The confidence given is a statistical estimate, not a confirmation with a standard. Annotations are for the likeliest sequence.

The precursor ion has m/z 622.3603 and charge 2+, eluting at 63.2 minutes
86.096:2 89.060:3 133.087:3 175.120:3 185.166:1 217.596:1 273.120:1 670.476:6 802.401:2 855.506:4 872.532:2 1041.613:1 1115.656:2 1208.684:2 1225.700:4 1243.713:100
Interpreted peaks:
m/z 175.120: y(1) +R
m/z 670.476: y(5)
m/z 872.532: y(7) +SD
m/z 1115.656: y(10) +GSV
m/z 273.120: b(4)
m/z 855.506: y(7)-NH3
m/z 1041.613: y(9)-NH3
m/z 1243.713: precursor
m/z 86.096: imm. L/I
Candidate: GAGSVSDIIRLR
Est. probability: 0.90
Next best: -
Elemental formula: C52H94N18O17; Precursor mass error: +1.3 ppm; Share of listed intensity explained: 88%; Cleavages seen: 5 of 11; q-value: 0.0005; Observed mass: 1242.706 Da

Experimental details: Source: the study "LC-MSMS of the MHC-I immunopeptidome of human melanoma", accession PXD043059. Sample origin: Homo sapiens. The peptides went into the measurement without being digested by a protease. Spectrometer: orbitrap.